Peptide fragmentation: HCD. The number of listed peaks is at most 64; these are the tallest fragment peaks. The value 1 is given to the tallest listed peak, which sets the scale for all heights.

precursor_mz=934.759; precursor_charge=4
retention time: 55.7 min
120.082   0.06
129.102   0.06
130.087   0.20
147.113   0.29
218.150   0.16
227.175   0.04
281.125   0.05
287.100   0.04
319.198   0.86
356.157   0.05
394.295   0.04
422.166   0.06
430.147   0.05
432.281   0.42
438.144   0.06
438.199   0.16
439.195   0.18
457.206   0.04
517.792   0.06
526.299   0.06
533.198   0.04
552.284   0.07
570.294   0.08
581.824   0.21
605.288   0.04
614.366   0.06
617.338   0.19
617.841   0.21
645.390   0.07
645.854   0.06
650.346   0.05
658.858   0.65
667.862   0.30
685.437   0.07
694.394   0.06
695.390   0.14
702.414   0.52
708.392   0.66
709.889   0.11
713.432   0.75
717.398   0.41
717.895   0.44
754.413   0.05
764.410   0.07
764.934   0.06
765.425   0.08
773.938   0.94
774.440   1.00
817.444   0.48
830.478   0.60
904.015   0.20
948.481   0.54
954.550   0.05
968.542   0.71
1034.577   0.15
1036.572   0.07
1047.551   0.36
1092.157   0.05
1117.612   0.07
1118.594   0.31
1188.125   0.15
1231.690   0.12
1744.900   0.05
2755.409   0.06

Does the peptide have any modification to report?
The answer is no.

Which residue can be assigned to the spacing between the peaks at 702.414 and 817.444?
A residue mass of 115.027, that of aspartate (D), matches the observed gap of 115.030.

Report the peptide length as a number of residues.
It contains 36 residues.

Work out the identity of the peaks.
147.113 (y1); 218.150 (y2); 319.198 (y3); 432.281 (y4); 645.390 (y6); 702.414 (y7); 817.444 (y8); 948.481 (y9); 1047.551 (y10); 1118.594 (y11); 614.366 (b6); 713.432 (b7); 1034.577 (b10); 517.792 (b10(2+)); 581.824 (b11(2+)); 617.338 (b12(2+)); 667.862 (b13(2+)); 717.398 (b14(2+)); 773.938 (b15(2+)); 830.478 (b16(2+)); 904.015 (b17(2+)); 968.542 (b18(2+)); 1117.612 (b21(2+)); 764.410 (b22(3+)); 129.102 (y1-H2O); 130.087 (y1-NH3); 658.858 (b13-H2O(2+)); 708.392 (b14-H2O(2+)); 764.934 (b15-H2O(2+)); 765.425 (b15-NH3(2+)); 1188.125 (b23-NH3(2+)); 685.437 (a7); 227.175 (int LL); 287.100 (int DGN); 356.157 (int PSNG); 457.206 (int PSNGT); 120.082 (imm. F); 617.841 (b12(2+) iso1); 717.895 (b14(2+) iso1); 774.440 (b15(2+) iso1)

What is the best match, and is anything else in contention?
RGITSVVPSHQATVLLFEPSNGTLLAVMDGNVITAK [99%]

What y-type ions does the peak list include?
y1, y2, y3, y4, y6, y7, y8, y9, y10 and y11.

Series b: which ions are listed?
b6, b7, b10, b11, b12, b13, b14, b15, b16, b17, b18, b21 and b22.

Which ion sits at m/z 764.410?
That's b22(3+) at m/z 764.410, in other words the first 22 residues (RGITSVVPSHQATVLLFEPSNG), charge 3+.

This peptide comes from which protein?
Ketimine reductase mu-crystallin (CRYM, Q14894), residues 83 to 118.